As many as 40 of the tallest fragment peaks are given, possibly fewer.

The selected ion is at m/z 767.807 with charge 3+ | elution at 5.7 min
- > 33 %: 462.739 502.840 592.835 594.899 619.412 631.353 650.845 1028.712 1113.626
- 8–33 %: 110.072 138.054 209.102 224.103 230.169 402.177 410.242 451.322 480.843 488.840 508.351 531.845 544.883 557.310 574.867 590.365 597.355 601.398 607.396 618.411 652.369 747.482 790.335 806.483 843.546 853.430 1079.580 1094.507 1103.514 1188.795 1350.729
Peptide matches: {"(tmtpro)-K(tmtpro)GPLIAPGPDGAPAK(tmtpro)": 0.99}
Modified residues: a TMTpro tag on the N-terminus, a TMTpro tag on K1 and a TMTpro tag on K15; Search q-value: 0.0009; Taxon: Homo sapiens; Stretches of unproven order: K1-L4, P7-D10, P13-A14
Explained peaks:
y1	451.32
y3	619.41
y5	747.48
y9	1113.63
y9^2	557.31
y10^2	592.84
b4^2	502.84
b6	1188.80
b6^2	594.90
b11^2	806.48
y3-H2O	601.40

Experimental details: This sample is of Homo sapiens origin. Protease for the digest: trypsin. MS2 spectra: HCD, acquired on Orbitrap Astral.